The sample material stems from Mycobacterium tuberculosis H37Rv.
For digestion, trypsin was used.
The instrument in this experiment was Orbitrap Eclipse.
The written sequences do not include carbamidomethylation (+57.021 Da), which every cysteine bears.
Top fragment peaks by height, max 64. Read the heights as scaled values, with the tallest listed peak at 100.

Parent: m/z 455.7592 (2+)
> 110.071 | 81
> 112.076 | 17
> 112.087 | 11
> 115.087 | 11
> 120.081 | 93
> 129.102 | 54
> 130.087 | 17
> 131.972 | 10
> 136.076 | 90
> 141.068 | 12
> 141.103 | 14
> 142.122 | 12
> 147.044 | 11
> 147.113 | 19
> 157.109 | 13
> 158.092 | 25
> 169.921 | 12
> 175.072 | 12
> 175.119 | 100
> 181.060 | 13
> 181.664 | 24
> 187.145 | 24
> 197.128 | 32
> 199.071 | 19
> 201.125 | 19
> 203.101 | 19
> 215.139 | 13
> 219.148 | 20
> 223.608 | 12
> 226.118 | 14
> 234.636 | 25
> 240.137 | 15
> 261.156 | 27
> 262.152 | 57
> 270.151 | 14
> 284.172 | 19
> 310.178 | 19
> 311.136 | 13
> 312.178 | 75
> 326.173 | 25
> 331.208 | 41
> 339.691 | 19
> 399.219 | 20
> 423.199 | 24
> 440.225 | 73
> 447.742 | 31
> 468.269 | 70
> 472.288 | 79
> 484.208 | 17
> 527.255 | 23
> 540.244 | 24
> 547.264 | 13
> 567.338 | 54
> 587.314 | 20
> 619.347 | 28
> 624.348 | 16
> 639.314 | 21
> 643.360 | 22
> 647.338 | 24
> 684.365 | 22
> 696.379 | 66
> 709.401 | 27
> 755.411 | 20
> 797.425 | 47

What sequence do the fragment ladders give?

Since the precursor at m/z 455.7592 has charge 2+, its neutral mass is 909.504 Da.

y ladder as read from the C-terminus, with water plus a proton (19.018) as the base:
y1 175.119: +156.101 = R
y(n) 331.208: +156.089 = perhaps R, or G + V (order unknown)
y(n) 468.269: +137.061 = H
y(n) 567.338: +99.069 = V
y(n) 696.379: +129.041 = E
y(n) 797.425: +101.046 = T
Spacing between the final y ion and MH+: 113.09 = L/I

Together the steps give LTEVH[gap 156.089]R, with each open stretch written as its mass. L = Leu or Ile.

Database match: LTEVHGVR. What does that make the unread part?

156.089: GV, 156.090 by calculation
Whole peptide: calculated 909.503 Da, measured 909.504.

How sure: 99%
Peak annotations: y1 175.119; y3 331.208; y4 468.269; y4^2 234.636; y5 567.338; y5^2 284.172; y6 696.379; y7 797.425; y7^2 399.219; b2 215.139; y1-H2O 157.109; y1-NH3 158.092; y6-H2O^2 339.691; b2-H2O 197.128; b3-H2O 326.173; a2 187.145; internal EVHG 423.199; immonium H 110.071; immonium R-NH3 112.087
Likely also present: RAPDSPLR [z=2] - b4 440.225; y4 472.288; b5 527.255; y5 587.314; y6 684.365